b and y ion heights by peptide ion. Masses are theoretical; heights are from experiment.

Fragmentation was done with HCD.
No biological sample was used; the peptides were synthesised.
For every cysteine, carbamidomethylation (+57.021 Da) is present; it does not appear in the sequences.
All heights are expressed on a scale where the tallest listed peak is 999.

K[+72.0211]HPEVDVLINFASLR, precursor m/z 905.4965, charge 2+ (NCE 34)
175.119;55 "y1"
338.182;853 "b2"
375.235;9 "y3"
435.235;7 "b3"
446.272;10 "y4"
564.278;15 "b4"
593.341;13 "y5"
663.346;15 "b5"
707.383;40 "y6"
736.909;16 "y13++"
778.373;10 "b6"
805.438;37 "y14++"
820.468;55 "y7"
877.441;8 "b7"
933.552;56 "y8"
1032.620;112 "y9"
1147.647;92 "y10"
1246.715;83 "y11"
1375.758;52 "y12"
1472.811;999 "y13"

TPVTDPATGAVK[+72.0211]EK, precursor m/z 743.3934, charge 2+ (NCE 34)
147.113;71 "y1"
199.108;279 "b2"
276.155;45 "y2"
298.176;303 "b3"
399.224;119 "b4"
476.271;251 "y3"
486.772;75 "y9++"
514.251;188 "b5"
575.340;97 "y4"
644.343;18 "y12++"
646.377;46 "y5"
682.341;16 "b7"
692.870;49 "y13++"
703.398;123 "y6"
783.388;10 "b8"
804.446;169 "y7"
875.483;79 "y8"
911.447;24 "b10"
972.536;999 "y9"
1010.515;30 "b11"
1087.563;223 "y10"
1188.611;406 "y11"
1287.679;135 "y12"

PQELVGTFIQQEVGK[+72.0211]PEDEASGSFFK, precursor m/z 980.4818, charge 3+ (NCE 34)
147.113;93 "y1"
226.119;187 "b2"
294.181;56 "y2"
355.161;240 "b3"
468.245;274 "b4"
528.282;45 "y4"
567.314;215 "b5"
585.303;105 "y5"
607.272;139 "y11++"
672.335;159 "y6"
725.383;78 "b7"
743.372;139 "y7"
872.451;113 "b8"
985.535;83 "b9"
987.442;65 "y9"
1116.484;48 "y10"
1213.537;999 "y11"
1413.653;74 "y12"
1469.763;60 "b13"
1470.675;223 "y13"
1526.785;57 "b14"

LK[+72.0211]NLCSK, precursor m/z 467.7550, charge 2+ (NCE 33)
147.113;626 "y1"
234.145;888 "y2"
314.207;838 "b2"
428.250;999 "b3"
507.260;34 "y4"
541.334;138 "b4"

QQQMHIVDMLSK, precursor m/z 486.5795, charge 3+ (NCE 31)
147.113;973 "y1"
234.145;997 "y2"
239.638;8 "y4++"
257.124;206 "b2"
297.152;19 "y5++"
327.145;78 "b5++"
346.686;24 "y6++"
347.229;243 "y3"
383.687;15 "b6++"
385.183;130 "b3"
403.228;27 "y7++"
471.758;454 "y8++"
478.269;589 "y4"
490.735;43 "b8++"
537.278;239 "y9++"
556.255;66 "b9++"
593.296;999 "y5"
601.307;40 "y10++"
656.313;21 "b11++"
665.336;25 "y11++"
692.365;892 "y6"
805.449;993 "y7"
865.435;21 "b7"
942.508;209 "y8"
1111.502;30 "b9"

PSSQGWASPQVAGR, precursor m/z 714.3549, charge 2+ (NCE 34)
175.119;987 "y1"
185.092;96 "b2"
232.140;58 "y2"
272.124;696 "b3"
303.178;196 "y3"
402.246;435 "y4"
627.357;71 "y6"
714.321;999 "b7"
714.389;163 "y7"

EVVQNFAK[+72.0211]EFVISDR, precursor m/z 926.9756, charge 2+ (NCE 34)
175.119;660 "y1"
229.118;655 "b2"
290.146;94 "y2"
328.187;90 "b3"
377.178;645 "y3"
456.245;64 "b4"
490.262;504 "y4"
533.282;52 "y8++"
570.288;58 "b5"
589.330;227 "y5"
699.357;150 "y11++"
717.357;45 "b6"
736.399;445 "y6"
865.441;621 "y7"
1065.557;668 "y8"
1136.595;999 "y9"
1283.663;546 "y10"
1397.706;866 "y11"
1525.765;314 "y12"
1624.833;117 "y13"

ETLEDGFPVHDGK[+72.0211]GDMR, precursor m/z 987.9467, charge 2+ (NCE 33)
175.119;74 "y1"
231.098;80 "b2"
306.159;585 "y2"
344.182;33 "b3"
473.224;15 "b4"
478.208;59 "y4"
494.219;151 "y8++"
543.753;22 "y9++"
592.280;204 "y10++"
645.273;54 "b6"
665.814;33 "y11++"
694.325;95 "y12++"
735.345;492 "y6"
751.838;47 "y13++"
792.341;21 "b7"
816.360;31 "y14++"
850.372;232 "y7"
872.902;50 "y15++"
923.425;15 "y16++"
987.431;239 "y8"
1086.500;97 "y9"
1125.521;17 "b10"
1183.552;999 "y10"
1240.548;33 "b11"
1330.621;61 "y11"
1387.642;175 "y12"
1502.669;91 "y13"
1631.712;65 "y14"
1669.734;38 "b15"
1744.796;18 "y15"